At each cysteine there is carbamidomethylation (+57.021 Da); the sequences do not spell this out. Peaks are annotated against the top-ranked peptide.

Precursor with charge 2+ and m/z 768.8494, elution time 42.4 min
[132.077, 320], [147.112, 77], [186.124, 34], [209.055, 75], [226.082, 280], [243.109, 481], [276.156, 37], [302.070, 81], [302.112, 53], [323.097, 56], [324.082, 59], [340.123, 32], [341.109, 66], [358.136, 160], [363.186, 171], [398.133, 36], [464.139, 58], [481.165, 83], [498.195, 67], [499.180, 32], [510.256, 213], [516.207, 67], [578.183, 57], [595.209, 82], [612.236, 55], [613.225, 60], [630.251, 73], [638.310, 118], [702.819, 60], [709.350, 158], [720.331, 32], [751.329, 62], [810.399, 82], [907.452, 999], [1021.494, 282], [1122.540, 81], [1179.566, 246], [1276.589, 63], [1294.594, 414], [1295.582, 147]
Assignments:
y(1) 147.112
y(2) 276.156
y(3) 363.186
y(4) 510.256
y(5) 638.310
y(6) 709.350
y(7) 810.399
y(8) 907.452
y(9) 1021.494
y(10) 1122.540
y(11) 1179.566
y(12) 1294.594
b(2) 243.109
b(3) 358.136
b(5) 516.207
b(6) 630.251
y(12)-H2O 1276.589
y(13)-H2O 2+ 702.819
b(2)-NH3 226.082
b(3)-H2O 340.123
b(3)-NH3 341.109
b(4)-NH3 398.133
b(5)-H2O 498.195
b(5)-NH3 499.180
b(6)-H2O 612.236
b(6)-NH3 613.225
Candidate: NQDGTNPTAQFSEK (secure)
Modifications: none; Calculated monoisotopic mass: 1535.6852 Da; Error: -0.6 ppm; Matched intensity: 79%; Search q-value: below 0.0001; Protein: DUF5640 domain-containing protein (BSQ49_12200, A0A3Q8CYH9); Observed mass: 1535.684 Da; Stretches of unproven order: N1-Q2

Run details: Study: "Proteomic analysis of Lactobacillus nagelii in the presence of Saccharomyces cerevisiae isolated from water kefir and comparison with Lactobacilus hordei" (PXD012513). Sample details: organism: Liquorilactobacillus hordei; strain: TMW 1.1822; material: whole culture cells; treatment: none (single culture); time: 10 hour; medium: water kefir medium. Protein cleavage by trypsin. For these measurements the instrument was Q Exactive HF and fragmentation was done by HCD.